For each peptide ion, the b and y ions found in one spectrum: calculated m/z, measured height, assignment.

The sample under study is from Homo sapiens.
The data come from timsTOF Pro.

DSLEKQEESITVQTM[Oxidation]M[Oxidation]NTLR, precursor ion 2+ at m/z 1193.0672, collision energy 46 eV
445.193 95 b4
503.294 66 y4
830.389 89 b7
959.432 67 b8
1159.548 78 b10
1260.595 100 b11
1684.788 37 y14

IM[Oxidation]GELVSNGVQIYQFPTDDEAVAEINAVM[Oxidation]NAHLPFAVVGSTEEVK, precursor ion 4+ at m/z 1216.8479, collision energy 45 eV
447.191 88 b4
560.275 53 b5
659.343 56 b6
746.375 33 b7
749.368 23 y7
848.436 36 y8
849.446 30 y16(2+)
860.418 40 b8
917.440 24 b9
922.964 74 y17(2+)
1016.508 50 b10
1065.038 67 y20(2+)
1121.580 31 y21(2+)
1144.567 39 b11
1165.610 28 y11
1186.102 33 y22(2+)
1221.620 69 y23(2+)
1257.651 62 b12
1271.155 48 y24(2+)
1306.673 100 y25(2+)
1512.806 11 y14
1585.271 61 y30(2+)

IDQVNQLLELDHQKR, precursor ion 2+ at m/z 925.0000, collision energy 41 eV
229.118 73 b2
303.214 53 y2
357.177 71 b3
431.272 40 y3
456.245 44 b4
568.331 39 y4
570.288 50 b5
683.358 84 y5
698.347 39 b6
796.442 68 y6
811.431 74 b7
924.515 11 b8
925.485 100 y7
1038.569 75 y8
1053.557 28 b9
1151.653 35 y9
1166.642 27 b10
1279.712 42 y10
1393.755 39 y11

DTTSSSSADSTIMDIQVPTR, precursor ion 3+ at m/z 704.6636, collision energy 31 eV
472.288 36 y4
600.346 100 y5
713.430 27 y6
828.457 54 y7
1399.553 20 b14

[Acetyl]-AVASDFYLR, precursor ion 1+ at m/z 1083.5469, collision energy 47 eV
284.160 19 b3
371.193 9 b4
451.266 50 y3
486.219 100 b5
598.335 80 y4
633.288 32 b6
713.362 41 y5
796.351 45 b7
871.431 39 y7
909.435 27 b8

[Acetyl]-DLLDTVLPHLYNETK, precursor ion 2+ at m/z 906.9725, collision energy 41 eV
271.129 48 b2
384.213 52 b3
491.246 33 y4
499.240 38 b4
600.288 100 b5
654.309 34 y5
699.356 32 b6
767.393 37 y6
812.440 25 b7
904.452 7 y7
909.493 5 b8
1001.505 48 y8
1114.589 25 y9
1213.658 12 y10
1314.705 32 y11
1429.732 6 y12
1565.785 35 b13

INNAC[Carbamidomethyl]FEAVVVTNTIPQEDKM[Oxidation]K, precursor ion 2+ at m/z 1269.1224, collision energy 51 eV
342.177 36 b3
413.214 68 b4
422.243 76 y3
573.245 26 b5
666.313 64 y5
794.371 61 y6
849.356 43 b7
891.424 100 y7
920.393 69 b8
1019.461 47 b9
1118.530 42 b10
1219.599 39 y10
1320.646 43 y11
1419.715 35 y12
1432.689 11 b13
1518.783 50 y13

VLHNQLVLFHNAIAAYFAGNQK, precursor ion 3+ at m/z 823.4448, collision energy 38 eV
350.219 72 b3
389.214 41 y3
446.236 66 y4
464.262 59 b4
517.273 32 y5
592.320 84 b5
601.346 80 b10(2+)
634.325 50 y12(2+)
658.367 77 b11(2+)
664.341 62 y6
693.886 61 b12(2+)
705.404 63 b6
776.389 16 y14(2+)
785.946 26 b14(2+)
827.405 29 y7
832.931 30 y15(2+)
898.442 39 y8
917.557 45 b8
969.479 45 y9
1012.049 74 b18(2+)
1064.625 100 b9
1082.563 51 y10
1153.600 48 y11
1267.643 57 y12

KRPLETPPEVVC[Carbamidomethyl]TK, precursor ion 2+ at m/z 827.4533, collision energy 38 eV
248.160 9 y2
285.203 100 b2
408.191 98 y3
495.340 41 b4
507.260 65 y4
606.328 17 y5
624.383 41 b5
725.430 49 b6
822.483 47 b7
929.476 25 y8
1030.524 20 y9
1048.579 41 b9
1147.647 30 b10
1246.715 44 b11
1369.703 37 y12